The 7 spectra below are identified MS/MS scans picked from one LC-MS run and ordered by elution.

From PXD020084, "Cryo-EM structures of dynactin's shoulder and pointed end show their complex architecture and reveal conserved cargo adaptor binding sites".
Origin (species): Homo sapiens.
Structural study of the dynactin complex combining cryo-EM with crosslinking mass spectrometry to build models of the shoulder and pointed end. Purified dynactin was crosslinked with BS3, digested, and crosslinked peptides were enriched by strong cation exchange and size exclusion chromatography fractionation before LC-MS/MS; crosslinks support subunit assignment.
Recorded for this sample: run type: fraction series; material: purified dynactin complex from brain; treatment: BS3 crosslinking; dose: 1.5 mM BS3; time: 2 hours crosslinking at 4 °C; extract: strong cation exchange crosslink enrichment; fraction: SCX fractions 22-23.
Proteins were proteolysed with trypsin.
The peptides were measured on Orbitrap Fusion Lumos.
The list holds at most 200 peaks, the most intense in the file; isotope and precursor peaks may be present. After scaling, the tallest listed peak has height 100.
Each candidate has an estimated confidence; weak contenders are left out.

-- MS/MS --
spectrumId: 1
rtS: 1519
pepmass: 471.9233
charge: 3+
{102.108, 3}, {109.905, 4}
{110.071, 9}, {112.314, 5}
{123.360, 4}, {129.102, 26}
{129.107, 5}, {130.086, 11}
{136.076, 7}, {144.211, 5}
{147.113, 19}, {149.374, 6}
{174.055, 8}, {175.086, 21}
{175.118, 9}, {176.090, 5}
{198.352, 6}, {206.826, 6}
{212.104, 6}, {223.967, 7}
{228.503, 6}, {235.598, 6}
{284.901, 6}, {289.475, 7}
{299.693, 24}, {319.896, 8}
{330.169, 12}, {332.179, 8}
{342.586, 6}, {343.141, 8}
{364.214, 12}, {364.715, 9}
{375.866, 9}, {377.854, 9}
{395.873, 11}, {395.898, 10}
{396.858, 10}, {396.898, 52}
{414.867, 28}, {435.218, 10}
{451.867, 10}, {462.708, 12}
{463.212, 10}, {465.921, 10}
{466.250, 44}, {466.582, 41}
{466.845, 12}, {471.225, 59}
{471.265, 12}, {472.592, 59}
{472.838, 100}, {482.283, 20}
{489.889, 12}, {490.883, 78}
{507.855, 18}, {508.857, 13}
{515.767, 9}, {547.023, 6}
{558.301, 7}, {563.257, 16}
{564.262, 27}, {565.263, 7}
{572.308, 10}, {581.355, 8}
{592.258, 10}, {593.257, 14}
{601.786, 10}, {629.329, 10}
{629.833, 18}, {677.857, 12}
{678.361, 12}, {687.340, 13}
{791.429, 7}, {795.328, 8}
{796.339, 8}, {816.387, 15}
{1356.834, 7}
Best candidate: RNLSSEEVARPR
Reliability: 99%
Other contenders: nothing close
Modifications: none
Error: -0.2 ppm
Matched intensity: 20%
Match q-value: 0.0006
Organism: Homo sapiens
Measured neutral mass: 1412.748 Da
What each peak is:
parent-NH3+++	466.250
parent-NH3+++ 13C	466.582
y_5++	299.693
y_4-NH3	482.283
b_7	816.387
b_6	687.340
y_6++	364.214
y_11++	629.329
parent-H2O+++	465.921
y_10++	572.308
y_1	175.118
y_6++ 13C	364.715
y_9++	515.767
y_5-NH3	581.355
b_5	558.301

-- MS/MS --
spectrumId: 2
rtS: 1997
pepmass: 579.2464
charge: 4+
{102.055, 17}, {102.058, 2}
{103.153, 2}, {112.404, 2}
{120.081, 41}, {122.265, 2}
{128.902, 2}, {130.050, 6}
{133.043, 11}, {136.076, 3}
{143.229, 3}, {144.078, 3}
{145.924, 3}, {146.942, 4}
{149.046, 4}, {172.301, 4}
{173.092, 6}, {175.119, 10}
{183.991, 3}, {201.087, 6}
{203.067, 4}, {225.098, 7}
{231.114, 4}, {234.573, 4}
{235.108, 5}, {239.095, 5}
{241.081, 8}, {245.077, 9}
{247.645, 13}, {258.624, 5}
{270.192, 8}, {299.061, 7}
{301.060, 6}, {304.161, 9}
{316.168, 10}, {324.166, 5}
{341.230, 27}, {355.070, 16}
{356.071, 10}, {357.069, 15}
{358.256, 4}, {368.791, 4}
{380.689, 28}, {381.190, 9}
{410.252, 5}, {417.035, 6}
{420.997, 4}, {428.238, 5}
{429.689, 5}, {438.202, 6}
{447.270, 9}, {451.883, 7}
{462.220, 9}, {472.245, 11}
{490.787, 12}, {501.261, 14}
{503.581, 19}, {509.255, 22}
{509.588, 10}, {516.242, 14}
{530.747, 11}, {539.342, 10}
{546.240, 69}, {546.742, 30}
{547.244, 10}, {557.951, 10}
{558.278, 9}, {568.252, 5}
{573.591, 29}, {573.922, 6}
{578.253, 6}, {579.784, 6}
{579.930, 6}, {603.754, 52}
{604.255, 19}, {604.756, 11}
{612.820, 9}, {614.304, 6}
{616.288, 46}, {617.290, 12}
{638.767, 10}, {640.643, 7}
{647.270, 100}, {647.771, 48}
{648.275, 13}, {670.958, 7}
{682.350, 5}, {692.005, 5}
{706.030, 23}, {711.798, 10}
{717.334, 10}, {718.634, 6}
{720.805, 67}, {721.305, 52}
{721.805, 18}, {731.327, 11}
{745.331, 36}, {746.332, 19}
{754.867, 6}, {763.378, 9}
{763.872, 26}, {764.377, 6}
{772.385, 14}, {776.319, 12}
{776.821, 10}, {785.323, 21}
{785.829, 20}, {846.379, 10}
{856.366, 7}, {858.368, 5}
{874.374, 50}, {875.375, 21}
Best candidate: RIAC[+57.0215]DEEFSDSEDEGEGGRR
Reliability: 99%
Other contenders: nothing close
Modifications: carbamidomethylation on C4
Error: +0.0 ppm
Matched intensity: 64%
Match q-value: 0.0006
Organism: Homo sapiens
Measured neutral mass: 2312.956 Da
What each peak is:
y_12++	647.270
y_10++	546.240
y_13++	720.805
y_13++ 13C	721.305
y_11++	603.754
b_7	874.374
y_12++ 13C	647.771
b_5	616.288
imm(F)	120.081
b_6	745.331
y_10++ 13C	546.742
y_7++	380.689
b_3	341.230
y_14++	785.323
b_7 13C	875.375
y_14++ 13C	785.829
y_11++ 13C	604.255
b_6 13C	746.332
y_13++ 13C2	721.805
imm(E)	102.055
b_4	501.261
y_12++ 13C2	648.275
b_5 13C	617.290
y_14-H2O++	776.319
imm(C(cam))	133.043
y_11++ 13C2	604.756
y_14-H2O++ 13C	776.821
y_6++	316.168
a_7	846.379
a_6	717.334
y_13-H2O++	711.798
y_1	175.119
y_10++ 13C2	547.244
y_7++ 13C	381.190
int(DE)	245.077
b_2	270.192
b_7-H2O	856.366
y_6-NH3	614.304
y_8++	438.202
y_8-NH3	858.368
int(FS)	235.108
y_8-NH3++	429.689
y_4-NH3	428.238
int(SD)	203.067

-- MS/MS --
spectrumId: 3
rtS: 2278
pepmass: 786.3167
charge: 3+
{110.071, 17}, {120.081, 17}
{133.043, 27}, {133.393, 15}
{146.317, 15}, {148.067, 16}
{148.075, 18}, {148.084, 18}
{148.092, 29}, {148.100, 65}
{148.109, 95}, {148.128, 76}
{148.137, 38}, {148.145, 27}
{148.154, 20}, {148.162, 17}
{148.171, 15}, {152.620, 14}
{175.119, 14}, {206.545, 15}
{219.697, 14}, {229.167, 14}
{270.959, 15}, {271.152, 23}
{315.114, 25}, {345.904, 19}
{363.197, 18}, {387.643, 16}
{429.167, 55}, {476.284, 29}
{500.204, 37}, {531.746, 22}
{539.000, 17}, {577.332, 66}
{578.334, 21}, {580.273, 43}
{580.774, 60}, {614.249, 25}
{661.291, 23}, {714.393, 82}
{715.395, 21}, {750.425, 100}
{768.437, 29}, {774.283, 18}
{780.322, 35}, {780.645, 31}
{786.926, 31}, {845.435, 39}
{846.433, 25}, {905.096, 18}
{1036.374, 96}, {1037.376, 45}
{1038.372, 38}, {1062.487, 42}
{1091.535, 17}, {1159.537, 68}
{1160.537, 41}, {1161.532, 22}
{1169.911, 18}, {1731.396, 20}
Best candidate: NRC[+57.0215]ANC[+57.0215]FDC[+57.0215]PGC[+57.0215]MHTLSTR
Reliability: 99%
Other contenders: nothing close
Modifications: carbamidomethylation on C3, carbamidomethylation on C6, carbamidomethylation on C9 and carbamidomethylation on C12
Error: -4.5 ppm
Matched intensity: 41%
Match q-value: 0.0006
Organism: Homo sapiens
Measured neutral mass: 2355.928 Da
What each peak is:
y_6	714.393
y_10	1159.537
y_5	577.332
y_10++ 13C	580.774
y_10++	580.273
y_9	1062.487
y_10 13C	1160.537
y_7	845.435
parent-H2O+++	780.322
parent-NH3+++	780.645
y_4	476.284
imm(C(cam))	133.043
int(C[+57.0215]PG)	315.114
y_7 13C	846.433
b_2	271.152
y_10 13C2	1161.532
y_9++	531.746
y_6 13C	715.395
y_5 13C	578.334
y_3	363.197
imm(H)	110.071
imm(F)	120.081
y_1	175.119

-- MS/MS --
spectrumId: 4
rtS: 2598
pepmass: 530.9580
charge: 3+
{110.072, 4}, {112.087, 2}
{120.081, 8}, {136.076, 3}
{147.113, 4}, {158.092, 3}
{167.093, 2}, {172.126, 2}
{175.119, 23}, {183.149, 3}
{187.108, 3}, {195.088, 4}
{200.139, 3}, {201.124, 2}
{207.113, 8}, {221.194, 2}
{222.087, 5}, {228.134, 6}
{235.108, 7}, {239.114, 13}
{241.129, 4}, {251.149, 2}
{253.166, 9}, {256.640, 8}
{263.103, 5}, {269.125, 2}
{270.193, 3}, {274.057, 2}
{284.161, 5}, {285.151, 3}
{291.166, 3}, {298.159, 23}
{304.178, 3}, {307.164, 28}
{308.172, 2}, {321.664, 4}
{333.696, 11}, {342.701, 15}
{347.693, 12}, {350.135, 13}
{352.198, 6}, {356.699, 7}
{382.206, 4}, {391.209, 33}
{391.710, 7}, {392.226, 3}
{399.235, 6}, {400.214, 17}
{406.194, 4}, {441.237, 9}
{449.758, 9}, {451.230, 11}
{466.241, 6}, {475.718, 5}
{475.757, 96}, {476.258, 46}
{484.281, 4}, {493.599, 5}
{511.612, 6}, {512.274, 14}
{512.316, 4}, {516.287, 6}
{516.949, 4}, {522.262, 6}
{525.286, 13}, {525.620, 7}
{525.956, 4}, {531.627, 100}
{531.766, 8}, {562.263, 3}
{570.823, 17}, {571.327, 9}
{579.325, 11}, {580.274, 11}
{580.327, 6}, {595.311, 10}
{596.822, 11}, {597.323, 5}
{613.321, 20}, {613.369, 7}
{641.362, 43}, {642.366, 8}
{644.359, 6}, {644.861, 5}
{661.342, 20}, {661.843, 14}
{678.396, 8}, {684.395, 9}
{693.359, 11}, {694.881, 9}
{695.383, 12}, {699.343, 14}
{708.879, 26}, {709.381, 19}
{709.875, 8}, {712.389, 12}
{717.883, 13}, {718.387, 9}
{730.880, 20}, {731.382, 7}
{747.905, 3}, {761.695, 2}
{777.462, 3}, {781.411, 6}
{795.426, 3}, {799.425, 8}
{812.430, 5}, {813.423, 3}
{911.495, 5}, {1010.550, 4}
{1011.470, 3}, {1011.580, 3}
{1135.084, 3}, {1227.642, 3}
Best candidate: IRELETRLEFER
Reliability: 99%
Other contenders: nothing close
Modifications: none
Error: -0.2 ppm
Matched intensity: 43%
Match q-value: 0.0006
Organism: Homo sapiens
Measured neutral mass: 1589.852 Da
What each peak is:
y_7++	475.757
y_7++ 13C	476.258
b_5	641.362
b_11++	708.879
y_1	175.119
y_11-NH3++	730.880
y_10++	661.342
b_11++ 13C	709.381
b_9++	570.823
y_10++ 13C	661.843
parent-NH3+++	525.286
y_5	693.359
y_9++	596.822
y_3	451.230
y_4	580.274
b_2-NH3	253.166
b_9++ 13C	571.327
b_7++	449.758
b_5 13C	642.366
imm(F)	120.081
y_11-NH3++ 13C	731.382
parent-NH3+++ 13C	525.620
a_5	613.369
b_10++	644.359
b_3	399.235
b_10++ 13C	644.861
y_9++ 13C	597.323
b_3-NH3	382.206
parent-NH3+++ 13C2	525.956
b_4	512.316
y_1-NH3	158.092
b_2	270.193
y_4-H2O	562.263
imm(R-NH3)	112.087

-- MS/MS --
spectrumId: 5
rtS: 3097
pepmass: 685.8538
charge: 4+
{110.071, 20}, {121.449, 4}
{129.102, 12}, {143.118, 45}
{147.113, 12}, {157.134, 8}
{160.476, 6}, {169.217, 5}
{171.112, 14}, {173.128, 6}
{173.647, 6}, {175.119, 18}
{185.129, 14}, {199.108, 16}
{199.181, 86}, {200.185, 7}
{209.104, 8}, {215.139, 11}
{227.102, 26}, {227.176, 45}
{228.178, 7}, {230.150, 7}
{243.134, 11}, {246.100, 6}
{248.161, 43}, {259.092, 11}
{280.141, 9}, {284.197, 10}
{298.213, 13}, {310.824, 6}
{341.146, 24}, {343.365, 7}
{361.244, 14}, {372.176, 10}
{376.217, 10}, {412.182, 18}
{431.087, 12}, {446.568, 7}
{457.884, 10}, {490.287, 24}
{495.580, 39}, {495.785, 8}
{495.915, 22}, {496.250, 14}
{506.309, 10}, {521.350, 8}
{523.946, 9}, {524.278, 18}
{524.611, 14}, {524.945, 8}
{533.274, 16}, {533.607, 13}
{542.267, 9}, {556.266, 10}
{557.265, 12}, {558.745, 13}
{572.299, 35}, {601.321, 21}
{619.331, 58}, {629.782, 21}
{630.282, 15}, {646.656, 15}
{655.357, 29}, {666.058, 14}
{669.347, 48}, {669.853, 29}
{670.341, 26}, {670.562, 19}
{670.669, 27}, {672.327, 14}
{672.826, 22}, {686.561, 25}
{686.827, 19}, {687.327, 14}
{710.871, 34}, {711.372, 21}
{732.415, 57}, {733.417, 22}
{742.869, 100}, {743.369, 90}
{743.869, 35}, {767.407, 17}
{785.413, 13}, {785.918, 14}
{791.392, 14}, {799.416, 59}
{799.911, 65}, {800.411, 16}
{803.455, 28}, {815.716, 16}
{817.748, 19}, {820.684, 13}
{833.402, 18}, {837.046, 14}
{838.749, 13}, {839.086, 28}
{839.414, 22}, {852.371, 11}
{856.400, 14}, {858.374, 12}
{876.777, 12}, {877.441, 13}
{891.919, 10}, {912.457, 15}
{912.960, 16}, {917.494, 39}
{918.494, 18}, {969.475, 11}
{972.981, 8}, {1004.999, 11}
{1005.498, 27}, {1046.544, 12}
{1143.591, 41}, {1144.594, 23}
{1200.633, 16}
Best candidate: LLAAHC[+57.0215]IVGHQHM[+15.9949]IPENALEEITK
Reliability: 99%
Other contenders: nothing close
Modifications: carbamidomethylation on C6 and oxidation on M13
Error: +0.9 ppm
Matched intensity: 69%
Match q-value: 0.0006
Organism: Homo sapiens
Measured neutral mass: 2739.386 Da
What each peak is:
b_13++	742.869
b_13++ 13C	743.369
a_2	199.181
b_14++ 13C	799.911
b_14++	799.416
y_5	619.331
y_6	732.415
b_12++	669.347
b_2	227.176
y_2	248.161
y_10	1143.591
y_8	917.494
b_13+++	495.580
b_13++ 13C2	743.869
y_10++	572.299
parent-CH4SO++++	669.853
y_7	803.455
y_22+++ 13C	839.086
b_18++ 13C	1005.498
b_18+++ 13C	670.669
b_18+++	670.341
int(PE)	227.102
y_4	490.287
int(PEN)	341.146
y_10 13C	1144.594
b_13+++ 13C	495.915
y_22+++ 13C2	839.414
y_6 13C	733.417
y_5-H2O	601.321
imm(H)	110.071
int(PENA)	412.182
y_8 13C	918.494
b_14++ 13C2	800.411
b_14+++	533.274
int(PE-CO)	199.108
b_16++ 13C	912.960
b_11	1200.633
b_16++	912.457
b_17+++	646.656
y_3	361.244
b_13+++ 13C2	496.250
int(LA)	185.129
y_20+++	791.392
b_14+++ 13C	533.607
y_22+++	838.749
b_3	298.213
y_1-H2O	129.102
y_1	147.113
y_9	1046.544
b_18++	1004.999
int(IT)	215.139
int(LE)	243.134
b_17++	969.475
int(EE)	259.092
int(LEE)	372.176
b_5	506.309
int(AAH)	280.141
int(LA-CO)	157.134
int(AH)	209.104
y_17-NH3++	972.981
b_2 13C	228.178
y_2-H2O	230.150
b_12+++	446.568
a_2 13C	200.185

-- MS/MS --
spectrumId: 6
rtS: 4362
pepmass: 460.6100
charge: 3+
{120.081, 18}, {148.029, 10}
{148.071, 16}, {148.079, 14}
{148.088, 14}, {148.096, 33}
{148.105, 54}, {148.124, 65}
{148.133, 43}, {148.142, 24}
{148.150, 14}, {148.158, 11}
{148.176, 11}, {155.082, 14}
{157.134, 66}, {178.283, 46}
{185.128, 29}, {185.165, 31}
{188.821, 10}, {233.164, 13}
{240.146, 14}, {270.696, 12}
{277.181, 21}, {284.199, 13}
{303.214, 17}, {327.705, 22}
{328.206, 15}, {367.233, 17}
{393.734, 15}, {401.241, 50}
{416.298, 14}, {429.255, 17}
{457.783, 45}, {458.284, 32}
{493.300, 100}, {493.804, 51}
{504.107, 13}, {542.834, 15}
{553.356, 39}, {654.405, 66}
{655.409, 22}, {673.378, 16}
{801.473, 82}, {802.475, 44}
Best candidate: [-17.0265]-QALVAIFTHLRK
Reliability: 99%
Other contenders: nothing close
Modifications: cyclisation to pyroglutamate on the N-terminus
Error: -0.2 ppm
Matched intensity: 60%
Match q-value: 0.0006
Organism: Homo sapiens
Measured neutral mass: 1378.808 Da
What each peak is:
y_8++	493.300
y_6	801.473
int(AL-CO)	157.134
y_5	654.405
y_8++ 13C	493.804
y_6++	401.241
y_7++	457.783
y_6 13C	802.475
y_4	553.356
y_7++ 13C	458.284
int(AL)	185.128
y_5 13C	655.409
y_5++	327.705
y_4++	277.181
imm(F)	120.081
y_2	303.214
y_9++	542.834
y_5++ 13C	328.206
a_2	155.082
y_3	416.298
int(ALV)	284.199

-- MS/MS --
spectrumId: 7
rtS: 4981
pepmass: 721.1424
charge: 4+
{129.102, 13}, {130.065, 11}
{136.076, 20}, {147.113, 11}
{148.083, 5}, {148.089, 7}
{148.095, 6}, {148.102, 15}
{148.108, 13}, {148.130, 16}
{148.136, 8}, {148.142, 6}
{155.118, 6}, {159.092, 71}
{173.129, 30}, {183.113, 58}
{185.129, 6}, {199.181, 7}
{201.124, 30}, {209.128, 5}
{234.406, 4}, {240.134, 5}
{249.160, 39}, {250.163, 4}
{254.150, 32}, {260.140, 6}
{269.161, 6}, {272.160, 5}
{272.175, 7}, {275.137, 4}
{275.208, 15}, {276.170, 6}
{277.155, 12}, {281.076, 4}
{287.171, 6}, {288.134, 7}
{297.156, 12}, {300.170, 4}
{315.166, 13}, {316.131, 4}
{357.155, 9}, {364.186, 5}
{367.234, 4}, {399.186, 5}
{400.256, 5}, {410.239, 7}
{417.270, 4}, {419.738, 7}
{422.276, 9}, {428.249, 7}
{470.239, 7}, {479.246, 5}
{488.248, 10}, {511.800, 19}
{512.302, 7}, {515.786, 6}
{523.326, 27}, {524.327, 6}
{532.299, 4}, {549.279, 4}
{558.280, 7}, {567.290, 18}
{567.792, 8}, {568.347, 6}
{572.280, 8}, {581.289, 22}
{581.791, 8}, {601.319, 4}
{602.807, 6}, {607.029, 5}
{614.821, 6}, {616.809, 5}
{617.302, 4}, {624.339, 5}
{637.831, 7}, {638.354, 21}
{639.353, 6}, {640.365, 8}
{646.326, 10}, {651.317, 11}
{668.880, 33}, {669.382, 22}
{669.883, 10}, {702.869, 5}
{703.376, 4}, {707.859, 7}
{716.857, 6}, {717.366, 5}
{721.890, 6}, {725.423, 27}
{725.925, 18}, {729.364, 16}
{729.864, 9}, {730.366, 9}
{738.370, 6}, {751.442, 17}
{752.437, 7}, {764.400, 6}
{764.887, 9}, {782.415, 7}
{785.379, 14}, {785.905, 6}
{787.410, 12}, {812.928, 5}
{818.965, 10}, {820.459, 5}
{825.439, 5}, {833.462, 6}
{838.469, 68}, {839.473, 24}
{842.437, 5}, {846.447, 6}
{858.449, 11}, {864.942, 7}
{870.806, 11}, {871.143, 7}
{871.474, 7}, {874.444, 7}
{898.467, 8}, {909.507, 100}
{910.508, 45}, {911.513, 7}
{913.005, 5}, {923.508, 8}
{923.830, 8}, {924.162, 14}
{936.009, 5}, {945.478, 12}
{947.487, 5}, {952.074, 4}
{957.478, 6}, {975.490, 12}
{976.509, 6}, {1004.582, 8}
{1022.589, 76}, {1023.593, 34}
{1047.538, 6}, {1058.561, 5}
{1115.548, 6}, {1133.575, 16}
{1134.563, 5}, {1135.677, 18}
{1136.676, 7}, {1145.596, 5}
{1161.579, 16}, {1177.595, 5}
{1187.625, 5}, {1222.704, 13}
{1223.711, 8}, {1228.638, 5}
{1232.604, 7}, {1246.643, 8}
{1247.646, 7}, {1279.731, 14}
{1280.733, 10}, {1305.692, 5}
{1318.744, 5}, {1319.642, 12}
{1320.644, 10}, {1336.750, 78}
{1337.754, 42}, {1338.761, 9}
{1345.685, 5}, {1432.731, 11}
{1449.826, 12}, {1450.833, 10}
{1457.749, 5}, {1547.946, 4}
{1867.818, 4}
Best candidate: ISAPQERLYSTWIGGSILASLDTFKK
Reliability: 99%
Other contenders: nothing close
Modifications: none
Error: +0.7 ppm
Matched intensity: 67%
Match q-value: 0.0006
Measured neutral mass: 2880.540 Da
What each peak is:
y_8	909.507
y_13	1336.750
y_9	1022.589
imm(W)	159.092
y_7	838.469
b_2-H2O	183.113
y_8 13C	910.508
y_13 13C	1337.754
int(LY-CO)	249.160
y_9 13C	1023.593
y_13++	668.880
b_3-H2O	254.150
a_2	173.129
b_2	201.124
y_4	523.326
y_14++	725.423
y_7 13C	839.473
y_13++ 13C	669.382
y_5	638.354
imm(Y)	136.076
y_9++	511.800
y_10	1135.677
y_14++ 13C	725.925
y_6	751.442
y_2	275.208
y_12	1279.731
int(IGGS)	315.166
y_1-H2O	129.102
y_11	1222.704
int(LY)	277.155
int(PQERLY)	787.410
y_14	1449.826
int(APQ)	297.156
b_12	1432.731
y_1	147.113
y_23+++	870.806
int(STWI)	488.248
y_14 13C	1450.833
y_13++ 13C2	669.883
y_12 13C	1280.733
y_3	422.276
b_13-NH3++	764.887
y_13 13C2	1338.761
y_11 13C	1223.711
y_12++	640.365
b_11	1246.643
y_9-H2O	1004.582
y_10 13C	1136.676
b_11 13C	1247.646
y_9++ 13C	512.302
y_23+++ 13C	871.143
y_8 13C2	911.513
int(TW)	288.134
b_7	782.415
b_16-H2O++	864.942
int(WI-CO)	272.175
b_12-H2O++	707.859
y_7++	419.738
y_23+++ 13C2	871.474
b_12++	716.857
int(LA)	185.129
b_11-H2O++	614.821
y_5 13C	639.353
int(FK)	276.170
b_7-H2O	764.400
y_10++	568.347
int(TW-CO)	260.140
y_4 13C	524.327
b_9	1058.561
int(LYS)	364.186
y_7-H2O	820.459
b_11-H2O	1228.638
y_13-H2O	1318.744
b_3	272.160
b_10	1145.596
y_23++	1305.692
int(LY-CO) 13C	250.163
int(WI)	300.170